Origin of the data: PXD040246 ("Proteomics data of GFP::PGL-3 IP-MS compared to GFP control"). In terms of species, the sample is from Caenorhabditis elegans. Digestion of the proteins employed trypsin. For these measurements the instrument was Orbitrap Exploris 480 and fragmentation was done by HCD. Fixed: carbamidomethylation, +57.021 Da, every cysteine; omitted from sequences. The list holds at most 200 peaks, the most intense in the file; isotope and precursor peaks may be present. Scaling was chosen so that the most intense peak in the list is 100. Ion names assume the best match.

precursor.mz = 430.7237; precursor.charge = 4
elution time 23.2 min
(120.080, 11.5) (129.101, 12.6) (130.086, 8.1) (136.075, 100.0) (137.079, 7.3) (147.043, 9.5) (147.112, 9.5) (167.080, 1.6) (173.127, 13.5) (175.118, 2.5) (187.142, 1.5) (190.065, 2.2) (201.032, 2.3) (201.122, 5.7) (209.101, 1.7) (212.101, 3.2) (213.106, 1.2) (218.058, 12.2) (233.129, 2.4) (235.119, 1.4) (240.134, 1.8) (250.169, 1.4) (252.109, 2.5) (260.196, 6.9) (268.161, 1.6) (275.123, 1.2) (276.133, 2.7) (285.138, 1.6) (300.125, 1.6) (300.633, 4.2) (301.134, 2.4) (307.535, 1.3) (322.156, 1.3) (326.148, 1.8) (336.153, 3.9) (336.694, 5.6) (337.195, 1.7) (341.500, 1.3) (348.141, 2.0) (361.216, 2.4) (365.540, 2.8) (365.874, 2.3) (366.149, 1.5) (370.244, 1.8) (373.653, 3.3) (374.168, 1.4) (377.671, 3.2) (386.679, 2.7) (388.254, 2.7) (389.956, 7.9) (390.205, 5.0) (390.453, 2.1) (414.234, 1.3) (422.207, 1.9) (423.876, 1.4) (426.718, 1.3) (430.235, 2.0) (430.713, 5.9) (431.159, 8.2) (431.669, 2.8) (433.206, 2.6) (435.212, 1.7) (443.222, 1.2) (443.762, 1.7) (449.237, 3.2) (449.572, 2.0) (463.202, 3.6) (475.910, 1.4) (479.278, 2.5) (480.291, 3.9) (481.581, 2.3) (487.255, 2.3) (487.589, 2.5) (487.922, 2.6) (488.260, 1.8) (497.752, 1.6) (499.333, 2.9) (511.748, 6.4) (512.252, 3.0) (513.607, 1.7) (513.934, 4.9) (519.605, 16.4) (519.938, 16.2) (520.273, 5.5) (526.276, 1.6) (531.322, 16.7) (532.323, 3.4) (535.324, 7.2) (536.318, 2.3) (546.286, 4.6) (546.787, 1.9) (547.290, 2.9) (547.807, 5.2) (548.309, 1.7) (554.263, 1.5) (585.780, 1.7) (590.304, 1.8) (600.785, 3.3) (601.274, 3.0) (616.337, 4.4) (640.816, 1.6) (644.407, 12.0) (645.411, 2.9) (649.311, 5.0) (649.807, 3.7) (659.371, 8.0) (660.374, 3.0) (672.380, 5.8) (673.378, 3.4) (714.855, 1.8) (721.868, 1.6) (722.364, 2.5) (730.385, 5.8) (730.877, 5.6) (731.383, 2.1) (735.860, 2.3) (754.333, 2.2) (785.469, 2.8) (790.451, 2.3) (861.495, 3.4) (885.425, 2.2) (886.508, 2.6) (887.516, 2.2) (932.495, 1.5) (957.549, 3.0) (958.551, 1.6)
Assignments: 120.080 [F immonium] | 129.101 [y1-H2O] | 130.086 [y1-NH3] | 136.075 [Y immonium] | 137.079 [Y immonium 13C] | 147.112 [y1] | 209.101 [internal-HA] | 212.101 [internal-PN] | 213.106 [internal-PN 13C] | 233.129 [a2] | 252.109 [internal-NH] | 260.196 [y2] | 268.161 [y4++] | 275.123 [internal-HH] | 276.133 [internal-FQ] | 336.694 [y5++] | 337.195 [y5++ 13C] | 365.540 [y9+++] | 365.874 [y9+++ 13C] | 366.149 [internal-NNH] | 370.244 [y3-H2O] | 373.653 [b6-NH3++] | 388.254 [y3] | 389.956 [y13++++] | 390.205 [y13++++ 13C] | 390.453 [y13++++ 13C2] | 443.762 [y7++] | 449.237 [y11+++] | 449.572 [y11+++ 13C] | 463.202 [internal-PNNH] | 479.278 [y8++] | 487.255 [y12+++] | 487.589 [y12+++ 13C] | 487.922 [y12+++ 13C2] | 488.260 [y12+++ 13C3] | 519.605 [y13+++] | 519.938 [y13+++ 13C] | 520.273 [y13+++ 13C2] | 526.276 [internal-IHFQ] | 535.324 [y4] | 547.807 [y9++] | 548.309 [y9++ 13C] | 616.337 [y10++] | 672.380 [y5] | 673.378 [y5 13C] | 721.868 [y12-NH3++] | 722.364 [y12-NH3++ 13C] | 730.385 [y12++] | 785.469 [y6] | 886.508 [y7] | 887.516 [y7 13C] | 957.549 [y8] | 958.551 [y8 13C]
Ranked matches:
1) YPNNHHATIHFQLK, 99%
Chemical formula: C79H114N24O20
Protein: Activator of Hsp90 ATPase AHSA1-like N-terminal domain-containing protein (ahsa-1, Q93168)
Measured neutral mass: 1718.866 Da
Order taken from the database: none